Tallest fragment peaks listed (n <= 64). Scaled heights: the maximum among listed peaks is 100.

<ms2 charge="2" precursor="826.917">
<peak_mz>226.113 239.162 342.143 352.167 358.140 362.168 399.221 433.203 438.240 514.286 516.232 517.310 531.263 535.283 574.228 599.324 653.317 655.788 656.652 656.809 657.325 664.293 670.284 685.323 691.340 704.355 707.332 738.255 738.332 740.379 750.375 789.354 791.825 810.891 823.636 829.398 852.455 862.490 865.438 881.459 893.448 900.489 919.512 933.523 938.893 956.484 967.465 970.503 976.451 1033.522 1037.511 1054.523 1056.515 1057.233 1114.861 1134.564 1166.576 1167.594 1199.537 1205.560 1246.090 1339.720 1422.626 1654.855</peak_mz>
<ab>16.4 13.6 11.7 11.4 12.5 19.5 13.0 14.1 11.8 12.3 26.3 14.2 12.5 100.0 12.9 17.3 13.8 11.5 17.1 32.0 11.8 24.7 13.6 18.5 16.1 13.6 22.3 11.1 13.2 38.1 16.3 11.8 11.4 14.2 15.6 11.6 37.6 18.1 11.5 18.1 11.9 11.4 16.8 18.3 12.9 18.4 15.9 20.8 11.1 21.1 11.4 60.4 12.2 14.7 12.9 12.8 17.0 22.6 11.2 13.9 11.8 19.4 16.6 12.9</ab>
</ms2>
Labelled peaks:
m/z 438.240: y3
m/z 535.283: y4
m/z 599.324: b5
m/z 852.455: y7
m/z 1037.511: y9-NH3
m/z 1054.523: y9
m/z 1167.594: y10
Proposed sequence: VAEWISDLGFPQYK
Certainty: good
Other possibilities: none
Molecular formula: C79H113N17O22; Cleavages seen: 5 of 13; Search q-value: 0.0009; Protein: Sterile alpha motif domain-containing protein 15 (Samd15, F6XZJ7); Neutral mass: 1651.819 Da; Residues whose order the peaks leave open: V1-W4, S6-D7, L8-F10, Q12-K14

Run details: This one is from Mus musculus. Experimental condition: material: sperm from caudal epididymis; time: 8 weeks old; multiplexed genotypes: Tmem232 knockout and wild type. For digestion, trypsin was used. The peptides were measured on timsTOF Pro. Multiply charged fragments may be listed at their singly charged m/z, since the data were charge-deconvoluted.